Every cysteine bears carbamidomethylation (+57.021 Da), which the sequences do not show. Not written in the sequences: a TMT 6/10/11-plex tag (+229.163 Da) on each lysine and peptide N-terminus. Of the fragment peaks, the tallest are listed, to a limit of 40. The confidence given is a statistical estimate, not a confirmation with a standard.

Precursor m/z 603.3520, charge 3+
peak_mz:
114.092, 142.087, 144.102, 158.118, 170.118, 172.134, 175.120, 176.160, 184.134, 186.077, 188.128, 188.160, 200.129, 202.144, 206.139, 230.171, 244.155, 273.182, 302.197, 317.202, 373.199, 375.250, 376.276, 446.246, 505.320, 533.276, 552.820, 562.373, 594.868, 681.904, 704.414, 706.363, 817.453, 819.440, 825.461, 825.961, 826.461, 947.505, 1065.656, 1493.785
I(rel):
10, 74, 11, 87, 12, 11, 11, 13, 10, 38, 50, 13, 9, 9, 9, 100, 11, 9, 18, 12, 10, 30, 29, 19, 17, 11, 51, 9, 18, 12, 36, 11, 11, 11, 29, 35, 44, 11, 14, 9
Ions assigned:
- y1, 376.276
- y2, 505.320
- y4, 704.414
- y5, 819.440
- y8²⁺, 681.904
- b1, 317.202
- b2, 446.246
- b3, 533.276
- b6²⁺, 552.820
- y2-H2O²⁺, 244.155
- tag ion, 230.171
Putative IDs:
- SESVKDAQEK | firm
Chemical formula: C69[13C]12H137N16[15N]3O26; Calculated mass: 1807.0296 Da; Taxon: Mus musculus; Measured neutral mass: 1807.034 Da; Peptide ends: one end was not made by the enzyme; Order taken from the database: V4-K5, A7-Q8

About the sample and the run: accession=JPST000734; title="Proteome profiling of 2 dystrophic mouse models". Species of origin: Mus musculus. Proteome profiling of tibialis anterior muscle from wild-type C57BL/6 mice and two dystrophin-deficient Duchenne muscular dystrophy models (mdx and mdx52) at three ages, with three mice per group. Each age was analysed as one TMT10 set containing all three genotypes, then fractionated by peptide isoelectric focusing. Experimental condition: strain: C57BL/6 background; material: tibialis anterior muscle; health: mixed: healthy and Duchenne muscular dystrophy models; time: 80 weeks of age; multiplexed genotypes: wild type, mdx, mdx52 (3 mice each); fraction: IEF fraction 61. Proteolysis: trypsin. Instrument: Q Exactive; fragmentation: HCD.